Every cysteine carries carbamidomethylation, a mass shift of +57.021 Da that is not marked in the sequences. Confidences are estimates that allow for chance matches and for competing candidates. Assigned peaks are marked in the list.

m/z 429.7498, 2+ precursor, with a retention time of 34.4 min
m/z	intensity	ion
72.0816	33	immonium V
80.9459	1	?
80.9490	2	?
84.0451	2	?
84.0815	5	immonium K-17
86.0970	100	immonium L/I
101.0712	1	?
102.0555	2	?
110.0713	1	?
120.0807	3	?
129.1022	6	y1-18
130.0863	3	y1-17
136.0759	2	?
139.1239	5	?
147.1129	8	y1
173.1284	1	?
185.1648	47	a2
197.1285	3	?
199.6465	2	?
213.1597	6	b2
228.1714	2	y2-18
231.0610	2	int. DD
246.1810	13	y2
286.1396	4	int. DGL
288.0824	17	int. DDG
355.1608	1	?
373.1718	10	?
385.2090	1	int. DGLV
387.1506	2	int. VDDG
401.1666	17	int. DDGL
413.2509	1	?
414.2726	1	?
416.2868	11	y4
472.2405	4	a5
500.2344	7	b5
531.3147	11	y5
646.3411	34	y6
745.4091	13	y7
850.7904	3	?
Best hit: LVDDGLVK [0.99]
Modified residues: none
Precursor error: -0.9 ppm
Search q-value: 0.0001
Organism: Schistosoma mansoni
Observed mass: 857.485 Da
Stretches of unproven order: none

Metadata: Sample organism: Schistosoma mansoni. Recorded for this sample: material: esophageal fragment; time: adult, 45 days after mouse infection. The digestion used trypsin.